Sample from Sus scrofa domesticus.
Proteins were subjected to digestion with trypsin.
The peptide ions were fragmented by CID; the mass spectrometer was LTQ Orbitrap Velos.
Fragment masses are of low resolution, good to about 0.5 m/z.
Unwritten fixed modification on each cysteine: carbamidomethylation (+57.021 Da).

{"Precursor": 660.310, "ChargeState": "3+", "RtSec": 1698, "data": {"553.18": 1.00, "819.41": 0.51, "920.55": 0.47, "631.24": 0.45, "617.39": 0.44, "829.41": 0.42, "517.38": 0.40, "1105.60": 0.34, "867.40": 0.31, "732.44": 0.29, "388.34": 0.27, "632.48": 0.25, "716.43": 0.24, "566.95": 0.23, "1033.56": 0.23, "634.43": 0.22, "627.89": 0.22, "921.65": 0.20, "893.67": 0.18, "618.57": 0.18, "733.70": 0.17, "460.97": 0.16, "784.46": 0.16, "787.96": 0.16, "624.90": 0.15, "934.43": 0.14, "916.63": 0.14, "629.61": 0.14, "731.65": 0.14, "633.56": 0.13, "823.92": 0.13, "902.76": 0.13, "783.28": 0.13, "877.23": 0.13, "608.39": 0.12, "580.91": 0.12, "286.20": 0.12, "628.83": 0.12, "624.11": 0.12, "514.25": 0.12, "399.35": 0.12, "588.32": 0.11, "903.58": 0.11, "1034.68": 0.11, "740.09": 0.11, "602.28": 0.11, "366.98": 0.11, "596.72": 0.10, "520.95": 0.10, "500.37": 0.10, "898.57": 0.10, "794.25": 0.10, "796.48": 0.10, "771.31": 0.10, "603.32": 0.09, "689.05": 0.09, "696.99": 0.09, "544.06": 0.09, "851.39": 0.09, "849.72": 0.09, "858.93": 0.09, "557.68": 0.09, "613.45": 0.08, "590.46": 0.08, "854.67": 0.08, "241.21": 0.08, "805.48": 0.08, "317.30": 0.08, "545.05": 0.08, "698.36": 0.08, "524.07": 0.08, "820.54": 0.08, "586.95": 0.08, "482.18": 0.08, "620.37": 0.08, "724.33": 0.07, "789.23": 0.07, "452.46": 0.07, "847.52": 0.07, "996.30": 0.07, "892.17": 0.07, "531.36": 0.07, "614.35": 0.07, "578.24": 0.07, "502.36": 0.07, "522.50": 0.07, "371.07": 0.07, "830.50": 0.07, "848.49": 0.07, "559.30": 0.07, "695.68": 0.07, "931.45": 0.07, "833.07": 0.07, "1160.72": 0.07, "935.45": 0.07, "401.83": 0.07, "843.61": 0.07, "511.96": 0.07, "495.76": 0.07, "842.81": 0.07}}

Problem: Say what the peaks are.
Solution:
  317.30 y3 +AAR
  388.34 y4 +A
  517.38 y5 +E
  631.24 y6 +N
  732.44 y7 +T
  366.98 y7++
  819.41 y8 +S
  934.43 y9 +D
  696.99 y13++
  500.37 b4
  716.43 b6 +SE
  829.41 b7 +I
  1160.72 b10 +SED
  580.91 b10++
  867.40 b16++
  698.36 b6-H2O
  898.57 b8-H2O
  820.54 y8 13C
  830.50 b7 13C
  935.45 y9 13C

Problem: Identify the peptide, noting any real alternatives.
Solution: KIEESEISEDSTNEAAAR (99%)

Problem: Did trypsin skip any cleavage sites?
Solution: Yes: after K1 (1 in all).

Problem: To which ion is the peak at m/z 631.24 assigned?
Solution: The ion y6 gives the peak at m/z 631.24; it corresponds to the last 6 residues (NEAAAR), charge 1+.

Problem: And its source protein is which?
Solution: Oxidation resistance protein 1 (OXR1, A0A4X1TH27), residues 634 to 651 (not unique: other genes encoding it, 5).

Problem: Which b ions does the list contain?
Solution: b4, b6, b7, b10 and b16.